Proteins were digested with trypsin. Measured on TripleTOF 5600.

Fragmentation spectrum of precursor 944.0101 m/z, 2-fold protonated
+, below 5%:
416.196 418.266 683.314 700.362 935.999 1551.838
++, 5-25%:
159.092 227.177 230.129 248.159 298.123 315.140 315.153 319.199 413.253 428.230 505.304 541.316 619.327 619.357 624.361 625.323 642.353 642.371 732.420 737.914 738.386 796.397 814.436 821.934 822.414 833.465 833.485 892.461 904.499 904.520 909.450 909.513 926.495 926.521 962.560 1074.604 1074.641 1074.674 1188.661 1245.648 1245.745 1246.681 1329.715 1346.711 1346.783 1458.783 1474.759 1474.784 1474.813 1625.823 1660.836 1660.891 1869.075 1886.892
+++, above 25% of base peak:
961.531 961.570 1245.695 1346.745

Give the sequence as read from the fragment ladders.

The 2+ precursor at m/z 944.0101 corresponds to a neutral mass of 1886.006 Da.

Series: y; read from: C-terminus; start: water plus a proton (19.018):
y2 248.159: +229.141 = a gap (could be K + T, in either order)
y3 319.199: +71.040 = A
y4 418.266: +99.067 = V
y5 505.304: +87.038 = S
y7 732.420: +227.116 = a gap (could be L/I + N, or Q + V, in either order)
y8 833.465: +101.045 = T
y9 904.520: +71.055 = A
y10 961.531: +57.011 = G
y11 1074.604: +113.073 = L/I
y12 1188.661: +114.057 = N
y13 1245.695: +57.034 = G
y15 1474.784: +229.089 = a gap (could be D + N, or Q + T, in either order)
MH+ - last y ion: 412.23 = residues not identified by this step

Here is the b series, read from the N-terminus and starting from a proton (1.007):
b2 227.177: +226.170 = a gap consistent with L/I + L/I
b3 413.253: +186.076 = W
b4 541.316: +128.063 = Q
b5 642.353: +101.037 = T
b 926.521: +284.168 = a gap (could be Q + R, in either order)

Sequence with mass gaps: <226.170>WQTGNLGAT<227.116>SVA<229.141>. Leu and Ile weigh the same, so both are written L.

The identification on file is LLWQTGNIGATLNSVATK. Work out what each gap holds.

LL accounts for the 226.170 gap (calc. 226.168).
LN accounts for the 227.116 gap (calc. 227.127).
TK accounts for the 229.141 gap (calc. 229.143).
Total: 1886.026 Da calculated, 1886.006 Da from the precursor.

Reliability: 0.90
Marked peaks:
159.092,W immonium
227.177,b2
248.159,y2
319.199,y3
413.253,b3
416.196,int. WQT
418.266,y4
428.230,int. LWQ
505.304,y5
541.316,b4
624.361,b5-H2O
625.323,b5-NH3
642.353,b5
732.420,y7
796.397,b7-NH3
821.934,y16-H2O 2+
822.414,y16-NH3 2+
833.465,y8
904.520,y9
926.521,b8
961.531,y10
1074.604,y11
1188.661,y12
1245.695,y13
1329.715,y14-NH3
1346.711,y14
1474.784,y15
1551.838,b15-NH3
1660.891,y16